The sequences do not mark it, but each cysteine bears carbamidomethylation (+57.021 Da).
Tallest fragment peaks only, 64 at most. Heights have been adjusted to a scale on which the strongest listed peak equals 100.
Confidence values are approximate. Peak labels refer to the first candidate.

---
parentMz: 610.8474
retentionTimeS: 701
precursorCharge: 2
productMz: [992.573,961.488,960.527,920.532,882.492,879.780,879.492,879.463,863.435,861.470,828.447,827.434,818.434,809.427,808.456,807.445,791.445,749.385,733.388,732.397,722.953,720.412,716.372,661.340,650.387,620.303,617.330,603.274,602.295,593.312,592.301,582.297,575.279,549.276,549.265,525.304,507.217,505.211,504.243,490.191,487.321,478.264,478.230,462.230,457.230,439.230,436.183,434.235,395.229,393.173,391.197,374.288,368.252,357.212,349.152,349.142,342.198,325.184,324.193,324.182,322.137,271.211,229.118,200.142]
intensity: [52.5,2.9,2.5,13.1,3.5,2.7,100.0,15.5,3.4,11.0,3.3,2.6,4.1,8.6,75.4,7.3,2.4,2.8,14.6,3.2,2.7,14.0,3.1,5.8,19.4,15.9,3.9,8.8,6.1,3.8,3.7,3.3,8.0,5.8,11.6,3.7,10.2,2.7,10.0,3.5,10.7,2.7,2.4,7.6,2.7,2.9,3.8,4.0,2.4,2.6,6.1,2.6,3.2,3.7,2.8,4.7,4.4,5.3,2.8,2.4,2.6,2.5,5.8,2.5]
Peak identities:
487.321 → y4+
650.387 → y5+
808.456 → y7+
879.492 → y8+
992.573 → y9+
229.118 → b2+
342.198 → b3+
961.488 → b9+
861.470 → y8-H2O+
324.193 → b3-H2O+
395.229 → b4-H2O+
322.137 → internal-SAY
349.152 → internal-AYN
391.197 → internal-YNI
393.173 → internal-ASAY
436.183 → internal-SAYN
462.230 → internal-AYNI
Candidate sequences:
#1 EVIASAYNIIK (prob. 0.99)
Mods: none
Formula: C56H93N13O17
Calculated monoisotopic mass: 1219.6812 Da
Explained intensity: 55%
Bonds covered: 6 of 10
Species: Mus musculus
Observed mass: 1219.680 Da

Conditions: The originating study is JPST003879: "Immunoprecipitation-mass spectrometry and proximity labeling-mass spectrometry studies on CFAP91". Sampled organism(s): Mus musculus. The proteins were cleaved with trypsin.